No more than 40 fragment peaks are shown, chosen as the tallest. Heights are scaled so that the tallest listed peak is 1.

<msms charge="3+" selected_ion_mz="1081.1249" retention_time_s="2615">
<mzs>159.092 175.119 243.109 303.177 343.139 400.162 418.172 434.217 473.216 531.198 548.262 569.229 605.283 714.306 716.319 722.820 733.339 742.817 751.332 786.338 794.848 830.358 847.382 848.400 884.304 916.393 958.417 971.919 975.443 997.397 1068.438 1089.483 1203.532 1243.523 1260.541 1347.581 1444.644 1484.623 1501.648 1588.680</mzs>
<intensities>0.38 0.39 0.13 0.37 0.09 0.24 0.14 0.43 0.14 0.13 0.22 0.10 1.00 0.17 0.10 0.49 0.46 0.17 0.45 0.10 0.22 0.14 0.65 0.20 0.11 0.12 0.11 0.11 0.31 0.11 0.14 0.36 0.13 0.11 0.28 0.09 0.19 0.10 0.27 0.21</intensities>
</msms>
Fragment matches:
y1 +R: 175.12
y2 +Q: 303.18
y3 +M: 434.22
y4 +N: 548.26
y5 +G: 605.28
y6 +Q: 733.34
y7 +N: 847.38
y8 +Q: 975.44
y9 +N: 1089.48
y10 +N: 1203.53
y11 +G: 1260.54
y12 +S: 1347.58
y13 +P: 1444.64
y13++: 722.82
y14 +G: 1501.65
y14++: 751.33
y15 +S: 1588.68
y15++: 794.85
b4: 418.17
b8: 884.30
b9 +L: 997.40
b10 +A: 1068.44
y6-NH3: 716.32
y7-NH3: 830.36
y8-NH3: 958.42
y11-NH3: 1243.52
y13-NH3++: 714.31
y14-NH3: 1484.62
y14-NH3++: 742.82
y15-NH3++: 786.34
b3-H2O: 343.14
b4-H2O: 400.16
b5-H2O: 531.20
internal QN: 243.11
imm W: 159.09
Interpretation: SSWGMMGM[Oxidation]LASQQNQSGPSGNNQNQGNMQR, 60%; alternatively SSWGMM[Oxidation]GMLASQQNQSGPSGNNQNQGNMQR, 35%
Too few site-determining ions to place the modification firmly.
Taxon: Homo sapiens
Observed mass: 3240.353 Da

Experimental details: Biological source: Homo sapiens. Peptide fragmentation: HCD.